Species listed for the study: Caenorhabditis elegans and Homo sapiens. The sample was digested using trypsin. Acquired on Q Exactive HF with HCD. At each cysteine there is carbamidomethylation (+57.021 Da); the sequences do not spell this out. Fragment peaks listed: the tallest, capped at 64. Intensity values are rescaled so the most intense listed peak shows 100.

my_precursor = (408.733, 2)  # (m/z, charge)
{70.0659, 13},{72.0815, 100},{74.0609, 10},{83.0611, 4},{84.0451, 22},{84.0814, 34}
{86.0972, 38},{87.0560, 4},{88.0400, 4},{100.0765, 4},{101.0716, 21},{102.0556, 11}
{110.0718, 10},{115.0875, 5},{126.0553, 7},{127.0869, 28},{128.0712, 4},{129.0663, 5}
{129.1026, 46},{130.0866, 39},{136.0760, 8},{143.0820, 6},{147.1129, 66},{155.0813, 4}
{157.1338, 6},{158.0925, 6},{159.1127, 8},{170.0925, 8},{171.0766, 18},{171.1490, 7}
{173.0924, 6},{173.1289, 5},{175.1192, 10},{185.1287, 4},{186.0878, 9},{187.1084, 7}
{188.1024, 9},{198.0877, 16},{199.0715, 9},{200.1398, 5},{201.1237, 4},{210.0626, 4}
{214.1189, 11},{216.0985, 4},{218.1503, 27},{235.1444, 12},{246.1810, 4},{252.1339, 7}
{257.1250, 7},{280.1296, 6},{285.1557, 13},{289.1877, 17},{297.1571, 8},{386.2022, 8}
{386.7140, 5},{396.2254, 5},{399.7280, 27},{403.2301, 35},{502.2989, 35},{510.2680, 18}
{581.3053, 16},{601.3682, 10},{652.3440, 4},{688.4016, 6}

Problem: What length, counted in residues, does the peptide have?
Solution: The peptide has 8 residues.

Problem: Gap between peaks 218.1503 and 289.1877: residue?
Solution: The residue matching the gap of 71.0374 is alanine (A), residue mass 71.0371.

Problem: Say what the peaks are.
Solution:
147.1129 → y1
218.1503 → y2
289.1877 → y3
403.2301 → y4
502.2989 → y5
601.3682 → y6
688.4016 → y7
216.0985 → b2
129.1026 → y1-H2O
130.0866 → y1-NH3
200.1398 → y2-H2O
201.1237 → y2-NH3
386.2022 → y4-NH3
198.0877 → b2-H2O
199.0715 → b2-NH3
297.1571 → b3-H2O
396.2254 → b4-H2O
510.2680 → b5-H2O
581.3053 → b6-H2O
652.3440 → b7-H2O
101.0716 → a1
188.1024 → a2
399.7280 → p-H2O 2+
115.0875 → internal AA-CO
143.0820 → internal AA
158.0925 → internal NA-CO
159.1127 → internal SV-CO
186.0878 → internal NA
187.1084 → internal SV
214.1189 → internal VN
257.1250 → internal NAA
285.1557 → internal VNA
72.0815 → Imm-V
84.0451 → Imm-Q-NH3
84.0814 → Imm-K-NH3
87.0560 → Imm-N

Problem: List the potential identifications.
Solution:
  QSVVNAAK, high, 99%

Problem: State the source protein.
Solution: T-complex protein 1 subunit alpha (cct-1, P41988, Caenorhabditis elegans), residues 150 to 157.

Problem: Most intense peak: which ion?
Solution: The identity of the m/z 72.0815 peak is Imm-V: the immonium ion of valine.

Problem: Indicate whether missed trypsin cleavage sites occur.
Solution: Missed cleavages: none.